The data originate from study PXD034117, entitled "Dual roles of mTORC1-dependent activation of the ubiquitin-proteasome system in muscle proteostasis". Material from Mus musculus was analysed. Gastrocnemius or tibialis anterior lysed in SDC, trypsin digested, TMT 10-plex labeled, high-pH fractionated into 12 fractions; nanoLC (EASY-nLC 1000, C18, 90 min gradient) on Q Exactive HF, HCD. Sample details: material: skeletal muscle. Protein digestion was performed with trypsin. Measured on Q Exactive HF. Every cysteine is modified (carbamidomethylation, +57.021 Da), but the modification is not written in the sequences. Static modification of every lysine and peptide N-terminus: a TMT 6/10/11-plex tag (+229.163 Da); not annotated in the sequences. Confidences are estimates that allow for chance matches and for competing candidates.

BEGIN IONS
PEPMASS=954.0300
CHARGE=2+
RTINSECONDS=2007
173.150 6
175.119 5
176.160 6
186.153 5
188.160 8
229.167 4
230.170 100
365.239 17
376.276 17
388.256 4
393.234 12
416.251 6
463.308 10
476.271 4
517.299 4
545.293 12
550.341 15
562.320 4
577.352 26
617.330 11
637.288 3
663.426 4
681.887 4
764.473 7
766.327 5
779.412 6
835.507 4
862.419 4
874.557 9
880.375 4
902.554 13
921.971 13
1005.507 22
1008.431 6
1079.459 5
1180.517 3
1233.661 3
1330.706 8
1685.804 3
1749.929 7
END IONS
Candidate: WEKPESDGGSK
Confidence: 99%
Modifications: only the fixed ones
Calculated monoisotopic mass: 1906.0405 Da
Error: +2.6 ppm
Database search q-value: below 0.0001
Organism: Mus musculus
Neutral mass: 1906.045 Da
Labelled peaks: 230.170 whole tag | 376.276 y1 | 388.256 a1 | 416.251 b1 | 463.308 y2 | 517.299 a2 | 545.293 b2 | 577.352 y4 | 681.887 y9(2+) | 779.412 y6 | 874.557 a3 | 902.554 b3 | 1005.507 y8 | 1330.706 b7
Likely co-fragmented peptide: YM(+15.99)CENQATISSK (2+), giving 550.341 y3 | 663.426 y4 | 764.473 y5 | 835.507 y6